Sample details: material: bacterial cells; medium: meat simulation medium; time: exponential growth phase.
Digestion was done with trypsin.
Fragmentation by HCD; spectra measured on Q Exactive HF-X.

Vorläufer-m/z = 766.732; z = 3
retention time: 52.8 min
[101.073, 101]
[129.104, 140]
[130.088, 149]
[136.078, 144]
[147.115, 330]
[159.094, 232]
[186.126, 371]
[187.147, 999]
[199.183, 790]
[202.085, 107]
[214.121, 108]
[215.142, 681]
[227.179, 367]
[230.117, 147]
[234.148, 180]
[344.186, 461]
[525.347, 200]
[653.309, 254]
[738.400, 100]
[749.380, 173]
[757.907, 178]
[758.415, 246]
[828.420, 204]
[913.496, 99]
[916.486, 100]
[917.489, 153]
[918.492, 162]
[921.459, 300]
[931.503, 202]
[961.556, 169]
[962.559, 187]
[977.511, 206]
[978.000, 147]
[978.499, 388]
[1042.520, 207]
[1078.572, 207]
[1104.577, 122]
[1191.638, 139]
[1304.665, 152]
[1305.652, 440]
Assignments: y1-H2O 129.104, y1-NH3 130.088, y1 147.115, imm(W) 159.094, a2 187.147, b2 215.142, y2 234.148, b3 344.186, y14++ 828.420, y15++ 921.459, y16++ 978.000, y17++ 1042.520
Assignment: TLEIWTENFHHVSEEVISK
Est. probability: 90%
Monoisotopic mass: 2297.1328 Da
Matched intensity: 40%
Bonds covered: 6 of 18